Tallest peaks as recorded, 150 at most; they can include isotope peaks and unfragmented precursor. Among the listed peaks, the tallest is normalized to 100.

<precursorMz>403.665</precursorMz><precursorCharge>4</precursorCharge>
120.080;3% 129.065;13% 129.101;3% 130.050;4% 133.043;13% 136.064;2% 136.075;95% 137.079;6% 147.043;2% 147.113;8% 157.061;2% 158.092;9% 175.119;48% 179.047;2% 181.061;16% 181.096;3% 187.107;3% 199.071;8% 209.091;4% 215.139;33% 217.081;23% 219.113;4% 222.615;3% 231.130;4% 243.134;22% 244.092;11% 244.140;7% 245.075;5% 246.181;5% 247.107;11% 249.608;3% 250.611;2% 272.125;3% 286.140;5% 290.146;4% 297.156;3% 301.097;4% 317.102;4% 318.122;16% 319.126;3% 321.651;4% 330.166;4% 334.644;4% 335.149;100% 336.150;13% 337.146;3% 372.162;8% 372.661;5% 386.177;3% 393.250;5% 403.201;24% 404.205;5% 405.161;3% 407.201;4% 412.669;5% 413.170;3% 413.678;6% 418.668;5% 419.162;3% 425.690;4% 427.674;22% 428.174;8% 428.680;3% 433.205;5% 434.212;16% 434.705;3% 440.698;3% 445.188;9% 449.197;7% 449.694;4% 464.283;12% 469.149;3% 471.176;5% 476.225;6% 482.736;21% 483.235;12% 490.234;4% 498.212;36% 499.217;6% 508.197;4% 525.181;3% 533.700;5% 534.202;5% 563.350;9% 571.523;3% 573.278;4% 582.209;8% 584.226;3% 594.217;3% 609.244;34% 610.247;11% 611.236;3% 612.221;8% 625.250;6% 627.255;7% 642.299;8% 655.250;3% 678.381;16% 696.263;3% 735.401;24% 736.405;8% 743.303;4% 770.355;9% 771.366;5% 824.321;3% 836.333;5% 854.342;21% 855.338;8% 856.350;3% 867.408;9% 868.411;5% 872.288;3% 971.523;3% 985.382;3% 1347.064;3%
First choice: LESDVSAQMEYC[Carbamidomethyl]R and an aluminium ion in place of three protons (+23.958 Da), position not fixed by the fragments, probable
Species: Homo sapiens
Fragment assignments:
y1: 175.119
y2: 335.149
y3: 498.212
y3++: 249.608
y4: 627.255
b2: 243.134
b3: 330.166
b4: 469.149
b6: 655.250
b8: 854.342
b9: 985.382
y1-NH3: 158.092
y2-NH3: 318.122
y4-H2O: 609.244
b8-H2O: 836.333
a2: 215.139
internal VS: 187.107
internal ES-H2O: 199.071
internal ES: 217.081
imm(C(cam)): 133.043
imm(Y): 136.075
imm(Y) isotope: 137.079
b2 isotope: 244.140
y2-NH3 isotope: 319.126
y2 isotope: 336.150
y3 isotope: 499.217
y4-H2O isotope: 610.247

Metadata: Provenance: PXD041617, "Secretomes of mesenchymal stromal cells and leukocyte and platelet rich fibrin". Sampled organism(s): Homo sapiens. Sample conditions: material: L-PRF conditioned medium; extract: conditioned medium, 3 kDa ultrafiltration. Digest: trypsin. Mass spectrometer: LTQ Orbitrap Elite. Fragmentation method: HCD.